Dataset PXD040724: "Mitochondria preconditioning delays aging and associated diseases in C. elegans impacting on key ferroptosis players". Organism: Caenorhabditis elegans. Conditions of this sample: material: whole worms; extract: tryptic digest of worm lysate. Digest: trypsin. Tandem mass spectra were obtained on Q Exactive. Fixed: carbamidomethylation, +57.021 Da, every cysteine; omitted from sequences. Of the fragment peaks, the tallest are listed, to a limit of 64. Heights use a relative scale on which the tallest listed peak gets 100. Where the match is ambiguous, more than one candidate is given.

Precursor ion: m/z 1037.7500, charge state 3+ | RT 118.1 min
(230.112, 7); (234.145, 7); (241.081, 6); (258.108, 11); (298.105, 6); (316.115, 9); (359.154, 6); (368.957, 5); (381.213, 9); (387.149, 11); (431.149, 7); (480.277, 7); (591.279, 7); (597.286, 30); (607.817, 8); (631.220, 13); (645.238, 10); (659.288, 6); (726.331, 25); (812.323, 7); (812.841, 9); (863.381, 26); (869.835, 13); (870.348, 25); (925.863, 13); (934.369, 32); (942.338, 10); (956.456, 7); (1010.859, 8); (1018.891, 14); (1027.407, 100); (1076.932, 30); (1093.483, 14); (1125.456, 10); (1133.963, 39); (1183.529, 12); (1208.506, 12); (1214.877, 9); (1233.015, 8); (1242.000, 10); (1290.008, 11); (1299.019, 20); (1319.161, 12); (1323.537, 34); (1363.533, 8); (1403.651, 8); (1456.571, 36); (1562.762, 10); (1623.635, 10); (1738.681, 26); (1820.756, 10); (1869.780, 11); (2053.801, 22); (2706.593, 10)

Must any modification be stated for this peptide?
No, none.

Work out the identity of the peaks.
[(230.112, "a3"), (234.145, "y2"), (258.108, "b3"), (298.105, "int(EGE-H2O)"), (316.115, "int(EGE)"), (359.154, "a4"), (381.213, "y3"), (387.149, "b4"), (597.286, "y5"), (631.220, "b6"), (726.331, "y6"), (812.323, "y13^2+"), (863.381, "y7"), (869.835, "y14^2+"), (925.863, "y15-NH3^2+"), (934.369, "y15^2+"), (942.338, "b9-NH3"), (1018.891, "y16-NH3^2+"), (1027.407, "y16^2+"), (1076.932, "y17^2+"), (1093.483, "y9"), (1125.456, "y18-NH3^2+"), (1133.963, "y18^2+"), (1208.506, "y10"), (1290.008, "y21-NH3^2+"), (1323.537, "y11"), (1623.635, "y13"), (1738.681, "y14"), (2053.801, "y16")]

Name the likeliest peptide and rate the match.
AEGEEDDVNVWEDNWDDETHESEFSK
Estimated confidence: secure, 99%